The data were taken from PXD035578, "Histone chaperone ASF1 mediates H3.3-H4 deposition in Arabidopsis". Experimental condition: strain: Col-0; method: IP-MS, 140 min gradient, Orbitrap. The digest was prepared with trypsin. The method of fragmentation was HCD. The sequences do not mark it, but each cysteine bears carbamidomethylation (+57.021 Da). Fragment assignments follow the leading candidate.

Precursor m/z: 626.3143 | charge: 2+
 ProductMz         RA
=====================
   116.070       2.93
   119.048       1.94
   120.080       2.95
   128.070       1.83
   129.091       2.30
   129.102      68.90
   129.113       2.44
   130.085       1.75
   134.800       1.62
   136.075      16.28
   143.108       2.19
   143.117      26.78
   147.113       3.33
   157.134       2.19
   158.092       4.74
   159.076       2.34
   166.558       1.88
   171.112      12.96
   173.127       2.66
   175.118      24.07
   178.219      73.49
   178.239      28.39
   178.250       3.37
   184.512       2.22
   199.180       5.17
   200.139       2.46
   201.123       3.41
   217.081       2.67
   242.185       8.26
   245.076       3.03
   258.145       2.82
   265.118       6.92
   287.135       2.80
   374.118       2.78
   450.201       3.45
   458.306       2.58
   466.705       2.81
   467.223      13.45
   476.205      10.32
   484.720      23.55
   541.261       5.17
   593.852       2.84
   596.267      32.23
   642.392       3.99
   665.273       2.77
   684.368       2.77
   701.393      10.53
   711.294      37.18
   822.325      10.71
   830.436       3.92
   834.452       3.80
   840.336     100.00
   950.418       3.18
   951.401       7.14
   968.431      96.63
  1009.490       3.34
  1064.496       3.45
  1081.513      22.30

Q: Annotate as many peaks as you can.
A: y1 175.118, y3 467.223, y4 596.267, y5 711.294, y6 840.336, y7 968.431, y7++ 484.720, y8 1081.513, y8++ 541.261, b2 171.112, y1-NH3 158.092, y2-NH3 287.135, y3-NH3 450.201, y6-H2O 822.325, y7-H2O 950.418, y7-NH3 951.401, y7-NH3++ 476.205, y8-NH3 1064.496, a2 143.117, internal ED-CO 217.081, internal IK 242.185, internal ED 245.076, internal KE 258.145, internal EDE 374.118, imm R 129.113, imm Y 136.075

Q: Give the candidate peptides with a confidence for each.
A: GLIKEDEYER
Reliability: very high